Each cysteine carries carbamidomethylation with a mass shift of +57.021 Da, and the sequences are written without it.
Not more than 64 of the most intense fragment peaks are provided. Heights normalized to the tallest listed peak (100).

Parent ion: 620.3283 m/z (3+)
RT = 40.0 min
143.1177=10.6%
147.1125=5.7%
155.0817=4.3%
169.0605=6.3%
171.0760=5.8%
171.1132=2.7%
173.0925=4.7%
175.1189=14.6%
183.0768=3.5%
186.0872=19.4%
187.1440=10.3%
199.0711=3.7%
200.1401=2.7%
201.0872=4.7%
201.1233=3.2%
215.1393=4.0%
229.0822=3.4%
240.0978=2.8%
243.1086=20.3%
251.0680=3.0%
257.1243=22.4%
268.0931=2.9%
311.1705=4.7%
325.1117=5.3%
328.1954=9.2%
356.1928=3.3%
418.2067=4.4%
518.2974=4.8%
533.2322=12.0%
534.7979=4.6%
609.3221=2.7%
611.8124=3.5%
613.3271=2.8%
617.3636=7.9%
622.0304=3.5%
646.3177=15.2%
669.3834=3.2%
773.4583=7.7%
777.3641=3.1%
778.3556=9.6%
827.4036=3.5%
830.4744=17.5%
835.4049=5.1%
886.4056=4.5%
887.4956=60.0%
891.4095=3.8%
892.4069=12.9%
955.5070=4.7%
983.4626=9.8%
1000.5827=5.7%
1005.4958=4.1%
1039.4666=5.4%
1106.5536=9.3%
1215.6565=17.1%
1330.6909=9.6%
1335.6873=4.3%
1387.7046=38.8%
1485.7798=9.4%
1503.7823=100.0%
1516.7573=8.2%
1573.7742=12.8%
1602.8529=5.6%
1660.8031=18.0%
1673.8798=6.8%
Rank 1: GQAVPASK[Methyl]TGILEESMAR [toss-up, 40%]
Measured neutral mass: 1857.963 Da
Peak labels:
- 1503.7823: y14
- 257.1243: b3
- 186.0872: b2
- 175.1189: y1
- 1485.7798: y14-18
- 1106.5536: y10
- 328.1954: a4
- 1673.8798: y16
- 169.0605: b2-17
- 1602.8529: y15
- 835.4049: y7
- 418.2067: y7^2
- 1335.6873: y12
- 1005.4958: y9
- 356.1928: b4
- 240.0978: b3-17

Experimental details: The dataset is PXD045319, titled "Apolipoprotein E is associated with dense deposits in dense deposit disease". The sample was obtained from Homo sapiens. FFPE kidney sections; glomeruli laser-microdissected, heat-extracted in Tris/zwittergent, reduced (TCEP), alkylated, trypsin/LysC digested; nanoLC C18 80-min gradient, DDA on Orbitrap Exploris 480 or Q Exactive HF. Sample conditions: material: laser-microdissected glomeruli (FFPE kidney biopsy); clinical group: C3 glomerulonephritis. The peptides come from proteins digested with trypsin.